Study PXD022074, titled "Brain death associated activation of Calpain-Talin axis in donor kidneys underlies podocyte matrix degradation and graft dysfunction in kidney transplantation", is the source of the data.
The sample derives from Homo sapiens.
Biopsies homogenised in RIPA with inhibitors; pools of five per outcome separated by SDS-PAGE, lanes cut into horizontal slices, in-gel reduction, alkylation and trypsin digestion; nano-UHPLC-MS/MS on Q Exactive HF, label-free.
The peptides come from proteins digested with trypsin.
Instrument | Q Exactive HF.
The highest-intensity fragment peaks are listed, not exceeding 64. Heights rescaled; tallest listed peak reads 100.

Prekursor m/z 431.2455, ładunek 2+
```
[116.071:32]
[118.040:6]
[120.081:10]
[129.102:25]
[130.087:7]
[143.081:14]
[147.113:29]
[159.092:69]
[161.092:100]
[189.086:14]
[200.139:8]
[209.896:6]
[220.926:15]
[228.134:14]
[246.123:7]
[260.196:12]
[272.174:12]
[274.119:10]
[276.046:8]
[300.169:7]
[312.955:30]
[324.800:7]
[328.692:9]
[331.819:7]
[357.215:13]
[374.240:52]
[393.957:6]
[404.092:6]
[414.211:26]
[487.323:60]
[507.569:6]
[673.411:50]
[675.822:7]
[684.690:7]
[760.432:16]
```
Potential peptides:
* TSWINLK (high, 99%)
Mods: none
Chemical formula: C40H64N10O11
Theoretical neutral mass: 860.4756 Da
Error: +1.0 ppm
Cleavages seen: 6 of 6
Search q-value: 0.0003
Species: Homo sapiens
Explained peaks:
- 129.102: y1-H2O
- 130.087: y1-NH3
- 147.113: y1
- 159.092: imm W
- 161.092: a2
- 189.086: b2
- 200.139: int. IN-CO
- 228.134: int. IN
- 246.123: int. SW-CO
- 260.196: y2
- 272.174: int. WI-CO
- 274.119: int. SW
- 300.169: int. WI
- 328.692: y5-NH3++
- 357.215: y3-NH3
- 374.240: y3
- 414.211: int. WIN
- 487.323: y4
- 673.411: y5
- 760.432: y6